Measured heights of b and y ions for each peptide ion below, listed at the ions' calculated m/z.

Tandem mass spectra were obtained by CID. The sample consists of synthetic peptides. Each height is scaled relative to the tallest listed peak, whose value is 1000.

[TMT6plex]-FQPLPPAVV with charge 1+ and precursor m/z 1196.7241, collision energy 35
  377.239 ... 60 b1
  482.297 ... 240 y5
  505.297 ... 320 b2
  602.350 ... 100 b3
  692.434 ... 80 y7
  715.434 ... 1000 b4
  812.487 ... 50 b5
  820.493 ... 60 y8
  980.577 ... 200 b7
  1079.645 ... 610 b8

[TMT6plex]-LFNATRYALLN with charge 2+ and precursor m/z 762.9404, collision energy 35
  343.254 ... 70 b1
  466.779 ... 40 b6++
  490.323 ... 40 b2
  548.311 ... 20 b7++
  583.830 ... 170 b8++
  593.329 ... 10 y5
  604.366 ... 50 b3
  640.372 ... 550 b9++
  675.403 ... 60 b4
  696.914 ... 1000 b10++
  749.430 ... 20 y6
  776.450 ... 30 b5
  850.478 ... 20 y7
  921.515 ... 30 y8
  932.552 ... 20 b6
  1035.558 ... 40 y9
  1095.615 ... 10 b7
  1166.652 ... 90 b8
  1182.627 ... 80 y10
  1279.736 ... 60 b9

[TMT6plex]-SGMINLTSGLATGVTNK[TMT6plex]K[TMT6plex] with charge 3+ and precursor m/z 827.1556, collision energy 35
  317.202 ... 105 b1
  367.270 ... 132 y2++
  374.224 ... 132 b2
  376.276 ... 737 y1
  424.292 ... 105 y3++
  474.816 ... 395 y4++
  505.264 ... 684 b3
  524.350 ... 158 y5++
  552.861 ... 474 y6++
  603.385 ... 474 y7++
  618.348 ... 710 b4
  638.903 ... 553 y8++
  695.445 ... 263 y9++
  723.956 ... 447 y10++
  732.391 ... 947 b5
  733.534 ... 579 y2
  767.472 ... 553 y11++
  845.475 ... 658 b6
  847.577 ... 368 y3
  874.538 ... 263 y13++
  931.559 ... 895 y14++
  946.523 ... 447 b7
  948.624 ... 1000 y4
  988.101 ... 342 y15++
  1033.555 ... 211 b8
  1047.693 ... 263 y5
  1052.595 ... 500 b17++
  1053.621 ... 211 y16++
  1082.132 ... 316 y17++
  1090.576 ... 605 b9
  1104.714 ... 710 y6
  1203.661 ... 237 b10
  1205.762 ... 658 y7
  1274.698 ... 211 b11
  1276.799 ... 474 y8
  1375.745 ... 105 b12
  1389.883 ... 26 y9
  1432.767 ... 53 b13
  1446.904 ... 105 y10
  1531.835 ... 53 b14
  1533.937 ... 79 y11
  1634.984 ... 53 y12
  1748.068 ... 26 y13

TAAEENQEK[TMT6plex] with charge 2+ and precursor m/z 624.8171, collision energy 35
  244.129 ... 90 b3
  373.172 ... 120 b4
  374.214 ... 90 y4++
  376.276 ... 1000 y1
  438.735 ... 20 y5++
  502.214 ... 140 b5
  503.256 ... 290 y6++
  505.318 ... 920 y2
  538.775 ... 880 y7++
  574.293 ... 50 y8++
  616.257 ... 870 b6
  633.377 ... 230 y3
  744.316 ... 130 b7
  747.420 ... 460 y4
  873.358 ... 90 b8
  876.462 ... 230 y5
  1005.505 ... 50 y6
  1076.542 ... 20 y7

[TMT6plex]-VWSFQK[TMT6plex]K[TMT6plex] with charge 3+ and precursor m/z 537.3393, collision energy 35
  188.642 ... 50 y1++
  329.239 ... 300 b1
  367.270 ... 67 y2++
  376.276 ... 217 y1
  431.300 ... 100 y3++
  504.834 ... 267 y4++
  515.318 ... 250 b2
  548.350 ... 333 y5++
  602.350 ... 83 b3
  617.871 ... 167 b6++
  641.390 ... 1000 y6++
  733.534 ... 50 y2
  749.418 ... 33 b4
  861.592 ... 17 y3
  877.477 ... 33 b5
  1095.693 ... 17 y5

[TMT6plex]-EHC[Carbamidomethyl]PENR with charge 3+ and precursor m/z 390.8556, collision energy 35
  175.119 ... 20 y1
  248.639 ... 140 b2++
  258.132 ... 300 y4++
  289.162 ... 140 y2
  328.655 ... 910 b3++
  338.148 ... 610 y5++
  359.213 ... 80 b1
  377.181 ... 20 b4++
  406.677 ... 20 y6++
  418.204 ... 60 y3
  441.702 ... 130 b5++
  496.272 ... 690 b2
  515.257 ... 1000 y4
  656.302 ... 110 b3
  675.288 ... 70 y5

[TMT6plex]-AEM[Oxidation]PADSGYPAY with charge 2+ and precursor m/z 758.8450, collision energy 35
  350.171 ... 460 y3
  430.250 ... 10 b2
  513.234 ... 20 y4
  570.256 ... 20 y5
  577.285 ... 70 b3
  657.288 ... 40 y6
  745.375 ... 30 b5
  772.315 ... 20 y7
  860.402 ... 40 b6
  940.405 ... 50 y9
  947.434 ... 20 b7
  1004.456 ... 40 b8
  1167.519 ... 1000 b9

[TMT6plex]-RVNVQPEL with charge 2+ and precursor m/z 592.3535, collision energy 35
  261.145 ... 20 y2
  358.197 ... 440 y3
  413.758 ... 220 b5++
  462.285 ... 260 b6++
  485.340 ... 10 b2
  486.256 ... 10 y4
  526.806 ... 1000 b7++
  585.324 ... 20 y5
  798.436 ... 340 y7
  826.510 ... 570 b5
  1052.605 ... 20 b7

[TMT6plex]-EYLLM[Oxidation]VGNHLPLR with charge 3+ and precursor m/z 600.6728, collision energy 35
  175.119 ... 50 y1
  318.203 ... 200 y5++
  359.213 ... 100 b1
  375.224 ... 100 y6++
  385.256 ... 1000 y3
  403.735 ... 200 y7++
  453.269 ... 300 y8++
  498.340 ... 700 y4
  522.276 ... 150 b2
  526.787 ... 200 y9++
  583.329 ... 150 y10++
  635.360 ... 950 b3
  651.839 ... 800 b9++
  708.381 ... 650 b10++
  721.403 ... 50 y12++
  748.444 ... 900 b4
  749.442 ... 550 y6
  806.463 ... 650 y7
  813.450 ... 300 b12++
  895.480 ... 350 b5
  905.532 ... 300 y8
  994.548 ... 100 b6
  1052.567 ... 50 y9
  1165.612 ... 100 b8

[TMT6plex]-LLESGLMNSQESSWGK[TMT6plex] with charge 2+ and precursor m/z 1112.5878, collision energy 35
  343.254 ... 230 b1
  376.276 ... 150 y1
  433.297 ... 360 y2
  456.338 ... 300 b2
  585.381 ... 710 b3
  619.377 ... 370 y3
  672.413 ... 340 b4
  706.409 ... 310 y4
  729.434 ... 520 b5
  793.441 ... 1000 y5
  842.518 ... 950 b6
  922.483 ... 380 y6
  973.559 ... 600 b7
  1050.542 ... 260 y7
  1087.602 ... 580 b8
  1137.574 ... 500 y8
  1174.634 ... 160 b9
  1251.617 ... 680 y9
  1302.693 ... 270 b10
  1382.657 ... 750 y10
  1431.735 ... 450 b11
  1495.741 ... 210 y11
  1518.767 ... 150 b12
  1552.763 ... 420 y12
  1605.799 ... 130 b13
  1639.795 ... 690 y13
  1768.837 ... 260 y14
  1791.878 ... 80 b14
  1848.900 ... 110 b15
  1881.921 ... 290 y15

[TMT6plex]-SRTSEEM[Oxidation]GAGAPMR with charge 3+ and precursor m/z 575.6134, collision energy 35
  395.716 ... 500 b5++
  403.212 ... 250 y3
  460.238 ... 750 b6++
  531.271 ... 500 y5
  626.768 ... 500 y12++
  659.329 ... 500 y7
  661.814 ... 1000 b11++
  775.861 ... 500 b13++